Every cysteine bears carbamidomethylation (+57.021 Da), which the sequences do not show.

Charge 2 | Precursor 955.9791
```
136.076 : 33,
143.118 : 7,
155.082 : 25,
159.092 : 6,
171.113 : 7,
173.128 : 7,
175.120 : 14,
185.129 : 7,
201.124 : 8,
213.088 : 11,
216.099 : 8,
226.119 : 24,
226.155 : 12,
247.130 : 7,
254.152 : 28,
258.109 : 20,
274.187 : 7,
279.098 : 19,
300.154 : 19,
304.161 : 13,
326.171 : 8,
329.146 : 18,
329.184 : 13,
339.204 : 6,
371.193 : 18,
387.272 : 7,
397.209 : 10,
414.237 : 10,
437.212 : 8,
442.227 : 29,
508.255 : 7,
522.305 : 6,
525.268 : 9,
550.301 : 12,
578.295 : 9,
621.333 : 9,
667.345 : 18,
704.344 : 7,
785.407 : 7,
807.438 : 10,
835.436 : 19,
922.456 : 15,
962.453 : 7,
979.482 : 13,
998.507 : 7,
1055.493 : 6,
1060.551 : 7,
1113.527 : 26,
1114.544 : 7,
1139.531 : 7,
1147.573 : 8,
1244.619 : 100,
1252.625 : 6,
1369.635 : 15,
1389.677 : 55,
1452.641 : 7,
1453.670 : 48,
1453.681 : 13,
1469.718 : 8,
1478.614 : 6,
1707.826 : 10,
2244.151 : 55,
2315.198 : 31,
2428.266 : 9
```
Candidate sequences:
  LADAAPQPPAGPGTSGLYDI [very high, 99%]
Elemental formula: C85H131N21O29 | Theoretical neutral mass: 1909.9422 Da | Precursor mass error: +0.8 ppm | Matched intensity: 35% | Backbone bonds with an ion: 10 of 19 | Protein: KHG/KDPG aldolase (kdgA, A0ABY3YVR6) | Location: 203-222 | Protein's organism: Streptomyces rimosus | Residues whose order the peaks leave open: L1-A2, P6-Q7, P9-A10, P12-T14, S15-Y18, D19-I20
Interpreted peaks: 136.08 imm(Y) | 185.13 b2 | 226.12 int(PAG) | 247.13 y2 | 258.11 int(ADA) | 300.15 b3 | 329.15 int(ADAA) | 371.19 b4 | 414.24 a5 | 442.23 b5 | 667.35 b7 | 922.46 y9 | 979.48 y10 | 1147.57 y12 | 1244.62 b14 | 1469.72 y15

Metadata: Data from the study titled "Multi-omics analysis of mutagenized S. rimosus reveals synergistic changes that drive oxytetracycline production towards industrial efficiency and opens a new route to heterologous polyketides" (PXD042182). Origin (species): Streptomyces rimosus subsp. rimosus. The digesting enzyme was trypsin. Spectrometer: Q Exactive HF. Note that fragments of known charge are reported as if singly charged.